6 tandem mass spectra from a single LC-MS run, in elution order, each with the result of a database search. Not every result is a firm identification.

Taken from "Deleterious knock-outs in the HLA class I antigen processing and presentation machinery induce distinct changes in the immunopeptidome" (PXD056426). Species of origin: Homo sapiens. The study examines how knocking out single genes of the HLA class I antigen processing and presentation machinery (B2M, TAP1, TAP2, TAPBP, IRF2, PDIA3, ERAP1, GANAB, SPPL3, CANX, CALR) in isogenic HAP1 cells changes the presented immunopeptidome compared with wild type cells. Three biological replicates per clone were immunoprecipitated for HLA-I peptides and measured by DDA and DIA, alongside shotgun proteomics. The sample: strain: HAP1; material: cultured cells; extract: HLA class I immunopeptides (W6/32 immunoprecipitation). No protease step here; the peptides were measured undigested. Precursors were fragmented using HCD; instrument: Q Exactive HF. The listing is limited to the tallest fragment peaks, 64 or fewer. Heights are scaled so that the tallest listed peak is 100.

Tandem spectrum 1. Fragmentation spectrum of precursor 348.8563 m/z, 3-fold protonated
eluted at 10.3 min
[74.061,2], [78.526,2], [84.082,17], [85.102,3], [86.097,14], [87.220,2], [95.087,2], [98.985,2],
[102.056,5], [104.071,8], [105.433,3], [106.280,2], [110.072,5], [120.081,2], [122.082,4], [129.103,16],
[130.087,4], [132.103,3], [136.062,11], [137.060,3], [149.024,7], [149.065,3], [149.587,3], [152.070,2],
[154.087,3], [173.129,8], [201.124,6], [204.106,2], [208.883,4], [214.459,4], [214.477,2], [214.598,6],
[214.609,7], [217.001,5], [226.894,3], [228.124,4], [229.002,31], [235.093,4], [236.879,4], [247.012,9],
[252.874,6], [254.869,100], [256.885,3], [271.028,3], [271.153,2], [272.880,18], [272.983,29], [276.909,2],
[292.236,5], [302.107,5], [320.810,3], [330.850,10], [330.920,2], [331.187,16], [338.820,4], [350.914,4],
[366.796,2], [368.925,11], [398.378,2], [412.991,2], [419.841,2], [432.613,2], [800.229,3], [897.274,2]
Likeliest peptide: no reliable match

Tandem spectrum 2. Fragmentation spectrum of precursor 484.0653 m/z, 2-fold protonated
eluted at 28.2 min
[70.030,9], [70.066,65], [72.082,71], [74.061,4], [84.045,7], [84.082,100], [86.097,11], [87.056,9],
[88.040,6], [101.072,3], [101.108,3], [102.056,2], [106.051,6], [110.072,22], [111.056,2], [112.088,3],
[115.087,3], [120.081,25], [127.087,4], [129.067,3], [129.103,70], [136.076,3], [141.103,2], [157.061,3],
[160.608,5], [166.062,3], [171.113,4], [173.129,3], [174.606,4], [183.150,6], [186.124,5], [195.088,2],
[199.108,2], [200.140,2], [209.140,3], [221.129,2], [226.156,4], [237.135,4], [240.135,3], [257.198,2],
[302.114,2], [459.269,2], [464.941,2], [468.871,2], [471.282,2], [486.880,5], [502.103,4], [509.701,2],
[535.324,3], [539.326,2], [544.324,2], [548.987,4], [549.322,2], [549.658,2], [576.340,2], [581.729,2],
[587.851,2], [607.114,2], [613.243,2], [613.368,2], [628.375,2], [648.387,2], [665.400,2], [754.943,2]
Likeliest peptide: unassigned

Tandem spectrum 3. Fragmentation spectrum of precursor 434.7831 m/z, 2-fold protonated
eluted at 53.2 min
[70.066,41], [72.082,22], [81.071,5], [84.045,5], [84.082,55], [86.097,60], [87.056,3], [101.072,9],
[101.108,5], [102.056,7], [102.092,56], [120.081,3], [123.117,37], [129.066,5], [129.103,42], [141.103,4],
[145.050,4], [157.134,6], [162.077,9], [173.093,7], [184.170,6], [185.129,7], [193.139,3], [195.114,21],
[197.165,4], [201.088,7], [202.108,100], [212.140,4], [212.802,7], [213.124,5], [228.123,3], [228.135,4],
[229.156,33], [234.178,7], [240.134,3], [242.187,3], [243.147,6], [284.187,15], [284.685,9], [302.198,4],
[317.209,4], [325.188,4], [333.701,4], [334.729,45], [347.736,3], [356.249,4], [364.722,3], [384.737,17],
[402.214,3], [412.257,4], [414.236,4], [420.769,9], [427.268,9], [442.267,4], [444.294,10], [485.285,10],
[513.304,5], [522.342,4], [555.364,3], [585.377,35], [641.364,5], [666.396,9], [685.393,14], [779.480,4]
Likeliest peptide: none found

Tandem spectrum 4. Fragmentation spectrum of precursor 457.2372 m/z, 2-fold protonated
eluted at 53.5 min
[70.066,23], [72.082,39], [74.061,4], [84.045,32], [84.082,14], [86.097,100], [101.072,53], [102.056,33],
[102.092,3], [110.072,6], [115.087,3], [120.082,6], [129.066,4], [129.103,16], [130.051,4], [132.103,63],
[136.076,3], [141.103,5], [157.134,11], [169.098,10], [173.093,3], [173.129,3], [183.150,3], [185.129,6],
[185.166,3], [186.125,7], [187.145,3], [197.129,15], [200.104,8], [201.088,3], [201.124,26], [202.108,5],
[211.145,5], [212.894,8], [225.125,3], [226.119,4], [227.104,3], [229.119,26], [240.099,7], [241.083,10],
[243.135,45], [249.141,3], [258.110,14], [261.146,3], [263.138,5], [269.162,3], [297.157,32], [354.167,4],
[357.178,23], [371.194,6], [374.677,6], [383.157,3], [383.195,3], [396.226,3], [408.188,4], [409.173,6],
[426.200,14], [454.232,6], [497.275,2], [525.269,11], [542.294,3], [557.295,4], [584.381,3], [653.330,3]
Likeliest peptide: VEQPAQEL
Estimated probability: 90%
Calculated monoisotopic mass: 912.4553 Da; Share of listed intensity explained: 75%
Labelled peaks: y1 132.103; y2 261.146; y5 557.295; b2 229.119; b3 357.178; b4 454.232; b5 525.269; b6 653.330; y2-H2O 243.135; y3-H2O 371.194; a2 201.124; a5 497.275; PA-CO internal 141.103; PA internal 169.098; AQ internal 200.104; QP internal 226.119; EQ-H2O internal 240.099; EQ internal 258.110; QPA internal 297.157; EQPA internal 426.200; Imm-P 70.066; Imm-V 72.082; Imm-E-H2O 84.045; Imm-L/I 86.097; Imm-Q 101.072; Imm-E 102.056

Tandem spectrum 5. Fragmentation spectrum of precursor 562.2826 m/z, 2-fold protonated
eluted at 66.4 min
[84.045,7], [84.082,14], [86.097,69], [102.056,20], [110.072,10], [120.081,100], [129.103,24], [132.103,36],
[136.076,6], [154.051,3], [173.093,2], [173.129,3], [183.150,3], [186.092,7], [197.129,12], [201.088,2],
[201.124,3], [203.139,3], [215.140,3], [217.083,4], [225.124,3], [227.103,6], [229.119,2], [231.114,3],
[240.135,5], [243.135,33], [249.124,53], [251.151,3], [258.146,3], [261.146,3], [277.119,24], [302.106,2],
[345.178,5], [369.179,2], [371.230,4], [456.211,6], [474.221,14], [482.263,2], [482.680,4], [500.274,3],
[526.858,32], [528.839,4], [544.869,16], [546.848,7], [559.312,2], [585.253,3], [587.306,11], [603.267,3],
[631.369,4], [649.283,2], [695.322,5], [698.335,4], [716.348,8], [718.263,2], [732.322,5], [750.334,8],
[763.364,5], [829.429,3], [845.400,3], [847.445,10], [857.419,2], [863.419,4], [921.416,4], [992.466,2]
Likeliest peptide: FESEKEIEL
Estimated probability: 50%
Other possibilities: TFDEKELEL 35%
Labelled peaks (best match): y1 132.103; y2 261.146; y5 631.369; y7 847.445; b2 277.119; b6 750.334; b7 863.419; b8 992.466; y2-H2O 243.135; y7-H2O 829.429; b6-H2O 732.322; b7-H2O 845.400; a2 249.124; ES internal 217.083; EK-H2O internal 240.135; EK internal 258.146; SEK internal 345.178; KEI internal 371.230; ESEK internal 474.221; EKEI internal 500.274; Imm-E-H2O 84.045; Imm-K-NH3 84.082; Imm-L/I 86.097; Imm-E 102.056; Imm-F 120.081

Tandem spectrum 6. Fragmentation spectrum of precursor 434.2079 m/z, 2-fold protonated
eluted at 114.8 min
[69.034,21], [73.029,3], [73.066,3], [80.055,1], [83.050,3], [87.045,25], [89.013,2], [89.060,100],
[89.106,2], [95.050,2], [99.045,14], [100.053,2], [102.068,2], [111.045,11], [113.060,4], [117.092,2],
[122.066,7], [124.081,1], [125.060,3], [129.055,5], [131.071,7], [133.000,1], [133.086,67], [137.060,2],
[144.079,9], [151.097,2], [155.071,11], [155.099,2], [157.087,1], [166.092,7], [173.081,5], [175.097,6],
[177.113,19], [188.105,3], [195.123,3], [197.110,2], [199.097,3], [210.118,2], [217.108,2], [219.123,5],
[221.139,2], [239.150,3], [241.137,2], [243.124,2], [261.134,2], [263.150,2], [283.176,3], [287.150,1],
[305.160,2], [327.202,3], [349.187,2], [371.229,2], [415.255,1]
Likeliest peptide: no confident match